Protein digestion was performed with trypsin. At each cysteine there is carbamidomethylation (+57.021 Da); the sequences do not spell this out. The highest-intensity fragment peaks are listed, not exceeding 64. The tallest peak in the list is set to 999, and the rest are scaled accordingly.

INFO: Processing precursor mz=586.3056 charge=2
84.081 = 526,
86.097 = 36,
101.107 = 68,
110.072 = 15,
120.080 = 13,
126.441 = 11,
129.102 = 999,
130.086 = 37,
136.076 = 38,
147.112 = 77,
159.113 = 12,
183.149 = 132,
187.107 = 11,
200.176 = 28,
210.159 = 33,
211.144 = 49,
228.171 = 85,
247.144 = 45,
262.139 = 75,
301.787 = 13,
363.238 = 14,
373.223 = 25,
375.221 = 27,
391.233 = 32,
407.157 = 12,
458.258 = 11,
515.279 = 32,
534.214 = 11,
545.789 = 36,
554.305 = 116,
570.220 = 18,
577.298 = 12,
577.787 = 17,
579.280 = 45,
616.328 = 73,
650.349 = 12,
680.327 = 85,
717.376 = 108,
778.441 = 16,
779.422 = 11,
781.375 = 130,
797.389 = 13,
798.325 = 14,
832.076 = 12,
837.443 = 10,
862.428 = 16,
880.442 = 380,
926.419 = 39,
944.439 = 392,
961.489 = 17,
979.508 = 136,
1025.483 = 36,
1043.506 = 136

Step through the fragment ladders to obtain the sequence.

The 2+ precursor ion, m/z 586.3056, has neutral mass 1170.597 Da.

The y series goes from the C-terminus, and its starting value is water plus a proton (19.018):
y1 147.112: +128.094 = K
y2 262.139: +115.027 = D
y3 375.221: +113.082 = L/I
y5 579.280: +204.059 = maybe G + M(+15.99); order not shown
y6 680.327: +101.047 = T
y7 781.375: +101.048 = T
y8 944.439: +163.064 = Y
y9 1043.506: +99.067 = V
Remainder from the last y ion to MH+: 128.10 = K

From a start of one proton (1.007), the b ions read from the N-terminal end:
b2 228.171: +227.164 = maybe K + V; order not shown
b3 391.233: +163.062 = Y
b 650.349: +259.116 = maybe C(+57.02) + V, or K + M, or M + Q; order not shown
b 797.389: +147.040 = M(+15.99)
Last b ion to MH+ minus water: 356.20 = an unassigned stretch

b 650.349 plus y 579.280 differs from the neutral mass plus two protons by 57.02 = G

The peptide comes out as KVYTTGM(+15.99)IDK, calculated mass 1170.595 Da. These steps cannot tell L from I.

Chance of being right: 0.99
Ion assignments: 147.11 (y1) | 262.14 (y2) | 375.22 (y3) | 579.28 (y5) | 680.33 (y6) | 781.38 (y7) | 944.44 (y8) | 1043.51 (y9) | 228.17 (b2) | 391.23 (b3) | 650.35 (b6) | 797.39 (b7) | 129.10 (y1-H2O) | 130.09 (y1-NH3) | 458.26 (y4-CH4SO) | 515.28 (y5-CH4SO) | 616.33 (y6-CH4SO) | 717.38 (y7-CH4SO) | 880.44 (y8-CH4SO) | 926.42 (y8-H2O) | 979.51 (y9-CH4SO) | 210.16 (b2-H2O) | 211.14 (b2-NH3) | 373.22 (b3-H2O) | 101.11 (a1) | 200.18 (a2) | 363.24 (a3) | 554.31 (precursor-CH4SO^2+) | 577.30 (precursor-H2O^2+) | 577.79 (precursor-NH3^2+) | 407.16 (internal TTGM(+15.99)) | 84.08 (Imm-K-NH3) | 86.10 (Imm-L/I) | 136.08 (Imm-Y)